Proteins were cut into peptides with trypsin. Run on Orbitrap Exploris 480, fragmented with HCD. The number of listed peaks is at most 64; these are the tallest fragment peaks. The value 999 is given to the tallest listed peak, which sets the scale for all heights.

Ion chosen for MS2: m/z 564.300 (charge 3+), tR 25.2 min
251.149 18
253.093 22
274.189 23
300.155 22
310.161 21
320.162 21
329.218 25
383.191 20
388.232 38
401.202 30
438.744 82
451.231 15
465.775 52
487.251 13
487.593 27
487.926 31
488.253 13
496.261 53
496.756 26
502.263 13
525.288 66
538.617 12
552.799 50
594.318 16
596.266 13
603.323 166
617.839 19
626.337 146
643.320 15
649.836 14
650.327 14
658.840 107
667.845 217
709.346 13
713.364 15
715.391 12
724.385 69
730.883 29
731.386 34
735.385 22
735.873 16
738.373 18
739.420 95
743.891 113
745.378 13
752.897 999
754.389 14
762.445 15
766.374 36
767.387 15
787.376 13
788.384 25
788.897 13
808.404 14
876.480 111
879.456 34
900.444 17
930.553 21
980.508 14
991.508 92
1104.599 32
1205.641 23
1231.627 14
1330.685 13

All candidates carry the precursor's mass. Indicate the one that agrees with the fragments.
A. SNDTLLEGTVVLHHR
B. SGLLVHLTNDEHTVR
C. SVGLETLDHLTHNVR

Select C (SVGLETLDHLTHNVR). Ion types: b and y; matched: 0 for A, 3 for B and 16 for C.

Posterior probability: 0.99
Labelled peaks: 251.15 -> int. HL; 253.09 -> int. DH; 274.19 -> y2; 300.16 -> int. GLE; 388.23 -> y3; 401.20 -> int. GLET; 438.74 -> y7²⁺; 487.25 -> y8-H2O²⁺; 496.26 -> y8²⁺; 525.29 -> y4; 552.80 -> y9²⁺; 594.32 -> y10-H2O²⁺; 603.32 -> y10²⁺; 626.34 -> y5; 658.84 -> y11-H2O²⁺; 667.85 -> y11²⁺; 724.39 -> y12²⁺; 739.42 -> y6; 743.89 -> y13-H2O²⁺; 752.90 -> y13²⁺; 876.48 -> y7; 991.51 -> y8; 1104.60 -> y9; 1205.64 -> y10